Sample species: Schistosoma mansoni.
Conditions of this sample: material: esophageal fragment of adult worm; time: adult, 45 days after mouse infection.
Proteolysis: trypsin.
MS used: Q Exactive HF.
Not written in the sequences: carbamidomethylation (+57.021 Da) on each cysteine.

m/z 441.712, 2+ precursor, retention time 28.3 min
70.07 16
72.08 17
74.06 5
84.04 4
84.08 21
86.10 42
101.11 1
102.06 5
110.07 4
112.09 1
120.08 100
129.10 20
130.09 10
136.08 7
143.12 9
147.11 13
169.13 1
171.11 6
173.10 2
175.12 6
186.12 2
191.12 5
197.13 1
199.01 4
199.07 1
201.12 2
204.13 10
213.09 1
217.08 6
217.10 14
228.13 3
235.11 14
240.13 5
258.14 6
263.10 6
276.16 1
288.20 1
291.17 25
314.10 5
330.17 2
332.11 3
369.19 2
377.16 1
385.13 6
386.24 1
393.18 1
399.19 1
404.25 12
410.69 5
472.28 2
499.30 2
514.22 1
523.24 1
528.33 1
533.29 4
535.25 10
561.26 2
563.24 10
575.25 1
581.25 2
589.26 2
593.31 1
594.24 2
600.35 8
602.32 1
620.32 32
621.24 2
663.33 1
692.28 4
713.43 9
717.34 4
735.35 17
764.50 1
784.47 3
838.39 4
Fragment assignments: 84.04 Imm-E-H2O, 84.08 Imm-K-NH3, 86.10 Imm-L/I, 101.11 Imm-K, 102.06 Imm-E, 120.08 Imm-F, 129.10 y1-H2O, 130.09 y1-NH3, 147.11 y1, 186.12 y2-H2O, 199.07 int SE-H2O, 201.12 int LS, 204.13 y2, 217.08 int SE, 235.11 a2, 258.14 y5-H2O(2+), 263.10 b2, 291.17 y3, 314.10 int DSE-H2O, 330.17 int SEL, 332.11 int DSE, 386.24 y4-H2O, 404.25 y4, 533.29 y5, 602.32 y6-H2O, 620.32 y6, 717.34 y7-H2O, 735.35 y7
Peptide call: FDSELSGK
Match confidence: high
Alternative assignments: none close
PTMs: none
Chemical formula: C38H59N9O15
Theoretical neutral mass: 881.4131 Da
Share of listed intensity explained: 66%
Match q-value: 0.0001
From protein: Annexin (G4VI63)
Position in protein: 237-244
Precursor neutral mass: 881.409 Da